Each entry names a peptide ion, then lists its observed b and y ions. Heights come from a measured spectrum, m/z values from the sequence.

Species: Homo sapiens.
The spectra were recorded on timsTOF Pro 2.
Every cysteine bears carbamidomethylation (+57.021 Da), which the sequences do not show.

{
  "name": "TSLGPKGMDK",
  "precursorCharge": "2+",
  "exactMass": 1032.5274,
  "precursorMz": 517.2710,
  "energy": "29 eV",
  "data": [[262.140, 503, "y2"], [359.193, 404, "b4"], [393.180, 281, "y3"], [450.202, 301, "y4"], [578.297, 254, "y5"], [641.362, 369, "b7"], [675.349, 270, "y6"], [732.371, 848, "y7"], [772.402, 40, "b8"], [845.455, 999, "y8"], [887.429, 797, "b9"]]
}

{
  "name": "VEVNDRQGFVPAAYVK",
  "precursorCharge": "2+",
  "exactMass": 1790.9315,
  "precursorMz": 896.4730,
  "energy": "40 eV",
  "data": [[409.245, 795, "y3"], [480.282, 999, "y4"], [648.372, 840, "y6"], [713.358, 738, "b6"], [747.440, 500, "y7"], [841.416, 999, "b7"], [898.438, 818, "b8"], [1045.506, 431, "b9"], [1144.575, 386, "b10"]]
}

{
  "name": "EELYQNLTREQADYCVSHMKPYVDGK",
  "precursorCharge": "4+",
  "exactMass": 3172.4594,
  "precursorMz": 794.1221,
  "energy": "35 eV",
  "data": [[259.092, 530, "b2"], [418.230, 623, "y4"], [535.240, 684, "b4"], [678.346, 999, "y6"], [738.360, 134, "b12^2+"], [777.341, 590, "b6"], [792.371, 959, "y13^2+"], [849.884, 697, "y14^2+"], [885.403, 637, "y15^2+"], [890.425, 510, "b7"], [937.481, 60, "y8"], [991.473, 261, "b8"], [1074.540, 154, "y9"]]
}

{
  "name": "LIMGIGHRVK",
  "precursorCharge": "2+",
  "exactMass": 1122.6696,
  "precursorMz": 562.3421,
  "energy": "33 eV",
  "data": [[227.175, 239, "b2"], [358.216, 177, "b3"], [402.282, 225, "y3"], [415.237, 255, "b4"], [528.321, 168, "b5"], [539.341, 25, "y4"], [596.363, 375, "y5"], [709.447, 120, "y6"], [722.402, 143, "b7"], [766.468, 497, "y7"], [878.503, 110, "b8"], [897.509, 999, "y8"], [977.571, 83, "b9"], [1010.593, 64, "y9"]]
}